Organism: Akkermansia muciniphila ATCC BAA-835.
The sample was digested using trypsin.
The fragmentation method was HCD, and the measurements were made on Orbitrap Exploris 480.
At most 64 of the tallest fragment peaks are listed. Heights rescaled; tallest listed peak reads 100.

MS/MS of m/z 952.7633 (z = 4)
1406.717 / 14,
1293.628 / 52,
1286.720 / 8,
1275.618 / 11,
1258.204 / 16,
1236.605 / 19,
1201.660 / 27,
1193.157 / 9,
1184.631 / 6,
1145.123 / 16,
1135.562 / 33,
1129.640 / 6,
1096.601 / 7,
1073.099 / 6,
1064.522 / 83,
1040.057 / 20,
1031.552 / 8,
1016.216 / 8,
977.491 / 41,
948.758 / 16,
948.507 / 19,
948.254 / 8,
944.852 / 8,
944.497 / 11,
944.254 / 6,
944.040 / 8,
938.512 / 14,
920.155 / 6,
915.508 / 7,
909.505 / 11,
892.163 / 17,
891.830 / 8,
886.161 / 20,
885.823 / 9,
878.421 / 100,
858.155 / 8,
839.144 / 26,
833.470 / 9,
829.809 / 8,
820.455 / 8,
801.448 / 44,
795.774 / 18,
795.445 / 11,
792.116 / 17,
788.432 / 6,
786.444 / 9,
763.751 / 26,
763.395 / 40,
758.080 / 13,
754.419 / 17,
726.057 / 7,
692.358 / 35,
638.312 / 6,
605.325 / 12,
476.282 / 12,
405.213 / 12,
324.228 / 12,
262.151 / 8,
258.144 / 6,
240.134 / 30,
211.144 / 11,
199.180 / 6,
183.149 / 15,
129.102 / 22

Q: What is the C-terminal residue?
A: Residue: arginine (R).

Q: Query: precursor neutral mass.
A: Mass (neutral) 3807.024 Da, computed as (m/z − 1.00728) × 4.

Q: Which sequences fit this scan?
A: EKFNAVVNKIQELHDKGQPILIGTASVDASETLSR
Conf.: very high

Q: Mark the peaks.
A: 183.149 = internal PI-CO; 211.144 = internal PI; 240.134 = b2-H2O+; 258.144 = b2+; 262.151 = y2+; 324.228 = internal PIL; 405.213 = b3+; 476.282 = y4+; 605.325 = y5+; 638.312 = y13-H2O++; 692.358 = y6+; 726.057 = b19+++; 763.395 = y7+; 763.751 = b20+++; 788.432 = b7+; 801.448 = b21+++; 839.144 = b22+++; 858.155 = b23+++; 878.421 = y8+; 891.830 = b24+++; 892.163 = b24+++ isotope; 915.508 = b25+++; 938.512 = b16-H2O++; 948.254 = p-H2O++++; 948.507 = p-NH3++++; 948.758 = p-NH3++++ isotope; 977.491 = y9+; 1040.057 = b18++; 1064.522 = y10+; 1135.562 = y11+; 1145.123 = b20++; 1193.157 = b21-NH3++; 1201.660 = b21++; 1236.605 = y12+; 1258.204 = b22++; 1275.618 = y13-H2O+; 1286.720 = b23++; 1293.628 = y13+; 1406.717 = y14+

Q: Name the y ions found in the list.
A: y2, y4, y5, y6, y7, y8, y9, y10, y11, y12, y13 and y14.

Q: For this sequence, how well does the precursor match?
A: The mass error is +1.9 ppm, as the calculated m/z is 952.7614.

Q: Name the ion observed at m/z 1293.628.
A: m/z 1293.628 is identified as y13+, representing the last 13 residues (GTASVDASETLSR), charge 1+.

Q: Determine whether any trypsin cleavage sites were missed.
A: Missed cleavage count: 3; located after K2, K9 and K16.